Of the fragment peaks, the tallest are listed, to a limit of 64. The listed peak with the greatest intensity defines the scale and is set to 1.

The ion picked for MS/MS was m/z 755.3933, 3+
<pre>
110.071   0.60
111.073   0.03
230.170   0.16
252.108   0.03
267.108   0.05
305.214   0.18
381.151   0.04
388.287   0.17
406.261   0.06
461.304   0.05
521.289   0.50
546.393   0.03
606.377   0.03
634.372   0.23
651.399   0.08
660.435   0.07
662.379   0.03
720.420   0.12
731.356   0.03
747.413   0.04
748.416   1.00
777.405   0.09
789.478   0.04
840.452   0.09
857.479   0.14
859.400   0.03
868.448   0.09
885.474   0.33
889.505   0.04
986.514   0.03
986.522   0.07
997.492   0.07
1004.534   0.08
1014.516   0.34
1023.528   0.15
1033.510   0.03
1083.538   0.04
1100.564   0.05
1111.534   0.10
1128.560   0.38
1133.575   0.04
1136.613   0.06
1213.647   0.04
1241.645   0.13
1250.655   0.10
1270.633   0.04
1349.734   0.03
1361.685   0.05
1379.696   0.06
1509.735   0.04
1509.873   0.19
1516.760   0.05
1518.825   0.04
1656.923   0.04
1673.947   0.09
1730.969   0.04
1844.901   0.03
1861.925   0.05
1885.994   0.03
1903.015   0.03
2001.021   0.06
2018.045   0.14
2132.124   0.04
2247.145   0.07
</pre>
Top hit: [TMTpro]-TDLNHENLK[TMTpro]GGDDLD 0.99
Calculated mass: 2263.1577 Da
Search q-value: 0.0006
Species: Mus musculus
Neutral mass: 2263.158 Da
Residues the ladder does not order: G11-D12, L14-D15
Assigned peaks:
<pre>
110.071   0.60 "H immonium"
111.073   0.03 "H immonium isotope"
230.170   0.16 "n/a"
252.108   0.03 "NH internal"
267.108   0.05 "HE internal"
305.214   0.18 "tag ion"
381.151   0.04 "NHE internal"
388.287   0.17 "n/a"
406.261   0.06 "b1+"
461.304   0.05 "n/a"
521.289   0.50 "b2+"
546.393   0.03 "LK[TMTpro] internal"
606.377   0.03 "a3+"
634.372   0.23 "b3+"
651.399   0.08 "n/a"
660.435   0.07 "NLK[TMTpro] internal"
662.379   0.03 "K[TMTpro]GGD internal"
720.420   0.12 "a4+"
731.356   0.03 "n/a"
747.413   0.04 "n/a"
748.416   1.00 "b4+"
777.405   0.09 "n/a"
789.478   0.04 "ENLK[TMTpro] internal"
840.452   0.09 "n/a"
857.479   0.14 "b10-NH3++"
859.400   0.03 "n/a"
868.448   0.09 "b5-NH3+"
885.474   0.33 "b5+"
889.505   0.04 "n/a"
986.514   0.03 "n/a"
986.522   0.07 "a6+"
997.492   0.07 "b6-NH3+"
1004.534   0.08 "n/a"
1014.516   0.34 "b6+"
1023.528   0.15 "y7+"
1033.510   0.03 "n/a"
1083.538   0.04 "n/a"
1100.564   0.05 "a7+"
1111.534   0.10 "b7-NH3+"
1128.560   0.38 "b7+"
1133.575   0.04 "n/a"
1136.613   0.06 "y8+"
1213.647   0.04 "a8+"
1241.645   0.13 "b8+"
1250.655   0.10 "y9+"
1270.633   0.04 "n/a"
1349.734   0.03 "n/a"
1361.685   0.05 "y10-H2O+"
1379.696   0.06 "y10+"
1509.735   0.04 "n/a"
1509.873   0.19 "n/a"
1516.760   0.05 "y11+"
1518.825   0.04 "n/a"
1656.923   0.04 "b9-NH3+"
1673.947   0.09 "b9+"
1730.969   0.04 "b10+"
1844.901   0.03 "n/a"
1861.925   0.05 "n/a"
1885.994   0.03 "b12-NH3+"
1903.015   0.03 "b12+"
2001.021   0.06 "b13-NH3+"
2018.045   0.14 "b13+"
2132.124   0.04 "n/a"
2247.145   0.07 "n/a"
</pre>

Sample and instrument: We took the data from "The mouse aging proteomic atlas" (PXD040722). Species: Mus musculus. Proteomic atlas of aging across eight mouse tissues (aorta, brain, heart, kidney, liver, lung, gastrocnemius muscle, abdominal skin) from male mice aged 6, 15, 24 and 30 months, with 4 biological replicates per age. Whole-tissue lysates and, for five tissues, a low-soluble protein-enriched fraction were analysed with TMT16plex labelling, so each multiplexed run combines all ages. Protein cleavage by trypsin. For these measurements the instrument was Orbitrap Fusion Lumos.